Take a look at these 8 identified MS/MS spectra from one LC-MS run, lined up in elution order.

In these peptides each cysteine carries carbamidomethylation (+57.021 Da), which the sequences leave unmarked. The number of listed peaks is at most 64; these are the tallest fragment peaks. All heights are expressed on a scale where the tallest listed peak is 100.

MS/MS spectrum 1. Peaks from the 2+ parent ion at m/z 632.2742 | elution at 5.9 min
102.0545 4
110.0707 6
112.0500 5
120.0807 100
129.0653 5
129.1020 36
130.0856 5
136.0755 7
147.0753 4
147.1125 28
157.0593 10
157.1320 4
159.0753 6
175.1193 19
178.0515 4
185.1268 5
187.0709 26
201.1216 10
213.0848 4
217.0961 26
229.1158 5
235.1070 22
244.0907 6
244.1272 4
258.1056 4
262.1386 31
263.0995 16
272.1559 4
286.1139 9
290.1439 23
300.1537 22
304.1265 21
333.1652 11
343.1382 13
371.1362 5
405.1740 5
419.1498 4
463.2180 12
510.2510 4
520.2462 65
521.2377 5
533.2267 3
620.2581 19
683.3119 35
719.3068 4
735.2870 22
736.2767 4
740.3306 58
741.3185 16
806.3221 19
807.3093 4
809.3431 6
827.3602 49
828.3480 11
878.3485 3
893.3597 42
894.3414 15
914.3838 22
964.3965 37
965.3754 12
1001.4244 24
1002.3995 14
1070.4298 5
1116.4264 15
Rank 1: GEIASADSAGDDR
Conf.: almost certain, 99%
Fragment annotation: [(893.3597, "y9"), (964.3965, "y10"), (187.0709, "b2"), (290.1439, "y2"), (735.2870, "y7"), (300.1537, "b3"), (806.3221, "y8"), (175.1193, "y1"), (620.2581, "y6"), (244.0907, "int AGD"), (159.0753, "a2"), (405.1740, "y3"), (272.1559, "a3"), (102.0545, "immonium E"), (533.2267, "y5")]

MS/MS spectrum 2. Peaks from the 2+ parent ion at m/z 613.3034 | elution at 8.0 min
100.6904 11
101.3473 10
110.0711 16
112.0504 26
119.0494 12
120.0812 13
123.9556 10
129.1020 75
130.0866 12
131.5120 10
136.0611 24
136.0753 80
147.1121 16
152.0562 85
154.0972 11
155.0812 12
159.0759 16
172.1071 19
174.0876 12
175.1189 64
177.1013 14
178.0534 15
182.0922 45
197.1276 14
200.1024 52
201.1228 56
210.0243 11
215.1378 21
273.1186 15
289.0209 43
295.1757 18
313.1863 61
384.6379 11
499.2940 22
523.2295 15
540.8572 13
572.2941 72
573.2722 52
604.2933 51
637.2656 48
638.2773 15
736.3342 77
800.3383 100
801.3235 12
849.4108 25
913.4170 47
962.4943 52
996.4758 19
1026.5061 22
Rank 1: QALLYNSM[+15.9949]NR
Conf.: almost certain, 99%
Fragment annotation: [(800.3383, "y6"), (136.0753, "immonium Y"), (736.3342, "y6-CH4SO"), (175.1189, "y1"), (313.1863, "b3"), (200.1024, "b2"), (573.2722, "y5-CH4SO"), (604.2933, "precursor-H2O++"), (637.2656, "y5"), (913.4170, "y7"), (182.0922, "b2-H2O"), (1026.5061, "y8"), (172.1071, "a2"), (295.1757, "b3-H2O"), (523.2295, "y4")]

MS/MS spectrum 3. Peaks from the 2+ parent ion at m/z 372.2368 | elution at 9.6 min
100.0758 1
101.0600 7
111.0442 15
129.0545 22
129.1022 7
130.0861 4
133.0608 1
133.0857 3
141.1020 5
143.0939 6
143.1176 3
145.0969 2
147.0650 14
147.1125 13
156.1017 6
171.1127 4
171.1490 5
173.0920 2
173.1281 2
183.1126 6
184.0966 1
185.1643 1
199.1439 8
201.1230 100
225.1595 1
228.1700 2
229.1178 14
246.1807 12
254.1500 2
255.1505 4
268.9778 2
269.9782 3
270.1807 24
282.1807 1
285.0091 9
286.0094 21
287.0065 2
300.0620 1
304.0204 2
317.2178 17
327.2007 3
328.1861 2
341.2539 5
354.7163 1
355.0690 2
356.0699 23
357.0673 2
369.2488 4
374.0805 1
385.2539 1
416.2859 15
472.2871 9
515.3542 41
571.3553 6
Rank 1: DIVVAVK
Conf.: almost certain, 98%
Fragment annotation: [(201.1230, "a2"), (515.3542, "y5"), (270.1807, "int VVA"), (317.2178, "y3"), (416.2859, "y4"), (229.1178, "b2"), (147.1125, "y1"), (246.1807, "y2"), (199.1439, "int VV"), (129.1022, "y1-H2O"), (171.1490, "int VV-CO"), (130.0861, "y1-NH3"), (171.1127, "int VA"), (369.2488, "int VVAV"), (143.1176, "int VA-CO"), (328.1861, "b3"), (228.1700, "y2-H2O")]

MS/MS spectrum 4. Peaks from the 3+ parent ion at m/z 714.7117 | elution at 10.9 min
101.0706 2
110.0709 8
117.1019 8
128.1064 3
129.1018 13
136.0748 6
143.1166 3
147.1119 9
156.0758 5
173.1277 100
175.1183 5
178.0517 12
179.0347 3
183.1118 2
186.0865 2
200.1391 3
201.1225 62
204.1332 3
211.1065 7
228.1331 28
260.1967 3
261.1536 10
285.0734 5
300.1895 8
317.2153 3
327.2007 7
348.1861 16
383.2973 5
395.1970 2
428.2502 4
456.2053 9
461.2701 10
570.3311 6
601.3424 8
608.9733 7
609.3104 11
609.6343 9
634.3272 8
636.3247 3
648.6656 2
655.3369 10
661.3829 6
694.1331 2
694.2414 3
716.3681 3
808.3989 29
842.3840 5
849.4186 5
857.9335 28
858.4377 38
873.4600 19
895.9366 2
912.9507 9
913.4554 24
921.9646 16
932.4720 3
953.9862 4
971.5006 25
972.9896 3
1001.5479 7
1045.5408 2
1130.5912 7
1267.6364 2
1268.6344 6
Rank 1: SIVQVANYHEKPDTVLSNK
Conf.: almost certain, 99%
Fragment annotation: [(173.1277, "a2"), (201.1225, "b2"), (858.4377, "b8-NH3"), (808.3989, "y14++"), (857.9335, "y15++"), (228.1331, "int VQ"), (971.5006, "y17++"), (913.4554, "y16-NH3++"), (873.4600, "y8"), (921.9646, "y16++"), (348.1861, "y3"), (129.1018, "y1-H2O"), (261.1536, "y2"), (461.2701, "y4"), (147.1119, "y1"), (912.9507, "y16-H2O++"), (300.1895, "b3"), (110.0709, "immonium H"), (634.3272, "y11++"), (1001.5479, "y9"), (327.2007, "int VQV"), (1130.5912, "y10"), (136.0748, "immonium Y"), (661.3829, "y6"), (849.4186, "y15-NH3++"), (428.2502, "b4"), (932.4720, "b17-H2O++"), (200.1391, "int VQ-CO"), (186.0865, "int AN"), (101.0706, "immonium Q"), (183.1118, "b2-H2O"), (1267.6364, "y11")]

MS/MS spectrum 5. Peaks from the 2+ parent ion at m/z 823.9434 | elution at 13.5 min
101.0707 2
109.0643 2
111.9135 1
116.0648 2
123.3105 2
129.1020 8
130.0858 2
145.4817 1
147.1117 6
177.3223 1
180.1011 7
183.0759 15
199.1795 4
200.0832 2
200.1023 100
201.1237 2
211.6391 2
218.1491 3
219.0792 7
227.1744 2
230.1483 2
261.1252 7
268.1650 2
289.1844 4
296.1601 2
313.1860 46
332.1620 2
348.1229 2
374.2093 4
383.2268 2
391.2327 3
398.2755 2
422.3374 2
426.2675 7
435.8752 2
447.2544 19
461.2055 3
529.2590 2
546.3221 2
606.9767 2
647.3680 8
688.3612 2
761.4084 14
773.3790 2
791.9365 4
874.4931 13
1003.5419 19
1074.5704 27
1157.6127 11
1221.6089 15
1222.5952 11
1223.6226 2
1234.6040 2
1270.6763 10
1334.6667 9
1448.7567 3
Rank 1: AQIIM[+15.9949]AELNTVGTAAK
Conf.: almost certain, 99%
Fragment annotation: [(200.1023, "b2"), (313.1860, "b3"), (1074.5704, "y11"), (447.2544, "y5"), (1003.5419, "y10"), (183.0759, "b2-NH3"), (1221.6089, "y12"), (761.4084, "y8"), (874.4931, "y9"), (1157.6127, "y12-CH4SO"), (647.3680, "y7"), (129.1020, "y1-H2O"), (426.2675, "b4"), (261.1252, "int IM[+15.9949]"), (219.0792, "int M[+15.9949]A"), (147.1117, "y1"), (289.1844, "y3"), (199.1795, "int II-CO"), (791.9365, "precursor-CH4SO++"), (374.2093, "int IIM[+15.9949]"), (218.1491, "y2"), (461.2055, "int IM[+15.9949]AE"), (398.2755, "a4"), (201.1237, "y2-NH3"), (348.1229, "int M[+15.9949]AE"), (130.0858, "y1-NH3"), (546.3221, "y6"), (296.1601, "b3-NH3"), (227.1744, "int II"), (773.3790, "b7"), (101.0707, "immonium Q"), (332.1620, "int IM[+15.9949]A")]

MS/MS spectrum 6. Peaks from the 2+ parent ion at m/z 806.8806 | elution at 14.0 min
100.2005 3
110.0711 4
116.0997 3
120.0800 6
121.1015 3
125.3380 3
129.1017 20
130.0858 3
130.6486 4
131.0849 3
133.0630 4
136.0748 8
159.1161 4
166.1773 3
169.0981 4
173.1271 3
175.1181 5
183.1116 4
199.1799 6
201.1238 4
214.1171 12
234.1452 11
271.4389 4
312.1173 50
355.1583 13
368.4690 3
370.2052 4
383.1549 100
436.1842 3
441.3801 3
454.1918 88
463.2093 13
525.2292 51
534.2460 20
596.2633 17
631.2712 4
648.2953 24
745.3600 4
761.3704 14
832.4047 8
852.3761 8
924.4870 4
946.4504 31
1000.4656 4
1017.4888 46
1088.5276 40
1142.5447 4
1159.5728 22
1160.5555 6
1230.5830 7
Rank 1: [-17.0265]-QEAAAAAANALNAGGDSK
Conf.: almost certain, 99%
Fragment annotation: [(383.1549, "b4"), (454.1918, "b5"), (525.2292, "b6"), (312.1173, "b3"), (1017.4888, "y11"), (1088.5276, "y12"), (946.4504, "y10"), (648.2953, "y7"), (1159.5728, "y13"), (534.2460, "y6"), (129.1017, "y1-H2O"), (596.2633, "b7"), (761.3704, "y8"), (463.2093, "y5"), (355.1583, "a4"), (214.1171, "int AAA"), (234.1452, "y2"), (852.3761, "b10"), (832.4047, "y9"), (1230.5830, "y14"), (1000.4656, "y11-NH3"), (631.2712, "y7-NH3"), (1142.5447, "y13-NH3"), (370.2052, "int ANAL"), (436.1842, "b5-H2O"), (130.0858, "y1-NH3")]

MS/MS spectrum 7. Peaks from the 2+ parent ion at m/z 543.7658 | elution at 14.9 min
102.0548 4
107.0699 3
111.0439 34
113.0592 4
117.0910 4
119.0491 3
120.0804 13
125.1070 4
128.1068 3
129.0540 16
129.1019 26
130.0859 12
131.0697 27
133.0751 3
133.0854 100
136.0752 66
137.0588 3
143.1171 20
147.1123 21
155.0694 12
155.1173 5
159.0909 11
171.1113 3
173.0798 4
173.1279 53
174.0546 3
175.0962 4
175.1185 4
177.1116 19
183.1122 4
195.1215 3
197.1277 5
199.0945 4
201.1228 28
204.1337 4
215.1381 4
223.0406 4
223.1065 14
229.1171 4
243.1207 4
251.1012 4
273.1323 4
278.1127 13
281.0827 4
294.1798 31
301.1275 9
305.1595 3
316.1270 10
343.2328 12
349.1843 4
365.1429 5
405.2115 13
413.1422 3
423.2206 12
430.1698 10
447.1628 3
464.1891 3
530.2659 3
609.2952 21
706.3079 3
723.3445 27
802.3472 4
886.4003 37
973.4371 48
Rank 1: LSYNWEFK
Conf.: almost certain, 99%
Fragment annotation: [(136.0752, "immonium Y"), (173.1279, "a2"), (973.4371, "y7"), (886.4003, "y6"), (294.1798, "y2"), (201.1228, "b2"), (723.3445, "y5"), (129.1019, "y1-H2O"), (147.1123, "y1"), (609.2952, "y4"), (223.1065, "int SY-CO"), (120.0804, "immonium F"), (405.2115, "y3-H2O"), (278.1127, "int YN"), (130.0859, "y1-NH3"), (423.2206, "y3"), (159.0909, "immonium W"), (430.1698, "int NWE"), (316.1270, "int WE"), (301.1275, "int NW"), (365.1429, "int SYN"), (183.1122, "b2-H2O"), (251.1012, "int SY"), (273.1323, "int NW-CO"), (102.0548, "immonium E"), (706.3079, "y5-NH3"), (464.1891, "int YNW")]

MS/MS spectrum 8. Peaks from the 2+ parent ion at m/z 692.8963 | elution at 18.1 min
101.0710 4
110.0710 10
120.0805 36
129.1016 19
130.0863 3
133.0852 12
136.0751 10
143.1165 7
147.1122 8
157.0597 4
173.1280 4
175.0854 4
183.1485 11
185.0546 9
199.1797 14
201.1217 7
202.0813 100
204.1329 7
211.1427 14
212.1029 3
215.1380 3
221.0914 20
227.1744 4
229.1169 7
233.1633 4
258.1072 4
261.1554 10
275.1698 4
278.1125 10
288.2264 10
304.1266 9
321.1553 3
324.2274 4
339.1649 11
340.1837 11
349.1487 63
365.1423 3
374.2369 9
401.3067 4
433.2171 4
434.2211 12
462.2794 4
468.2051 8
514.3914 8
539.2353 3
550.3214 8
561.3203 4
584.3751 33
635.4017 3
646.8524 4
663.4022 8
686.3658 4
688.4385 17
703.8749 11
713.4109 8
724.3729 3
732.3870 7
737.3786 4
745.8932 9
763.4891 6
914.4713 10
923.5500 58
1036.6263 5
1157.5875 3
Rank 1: SNFLPIEPILNK
Conf.: almost certain, 99%
Fragment annotation: [(202.0813, "b2"), (349.1487, "b3"), (923.5500, "y8"), (120.0805, "immonium F"), (584.3751, "y5"), (129.1016, "y1-H2O"), (199.1797, "int IL-CO"), (211.1427, "int LP"), (183.1485, "int LP-CO"), (340.1837, "int PIE"), (261.1554, "y2"), (374.2369, "y3"), (185.0546, "b2-NH3"), (713.4109, "y6"), (663.4022, "int PIEPIL"), (147.1122, "y1"), (550.3214, "int PIEPI"), (1036.6263, "y9"), (462.2794, "y8++"), (324.2274, "int LPI"), (227.1744, "int IL"), (321.1553, "a3"), (130.0863, "y1-NH3")]

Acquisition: The study's record names Dictyostelium discoideum and Salmonella enterica subsp. enterica serovar Typhimurium str. 14028S. The study asks how the Salmonella Typhimurium effectors SopB and SifA remodel the Salmonella-containing vacuole in the amoeba Dictyostelium discoideum. Fractions enriched in the vacuoles were isolated from amoebae infected with wild-type, sopB or sifA bacteria and analysed by gel-fractionated shotgun proteomics. The sample: fraction: gel slice 2. Proteins were cut into peptides with trypsin. Peptides were fragmented with HCD and the spectra were recorded on Q Exactive.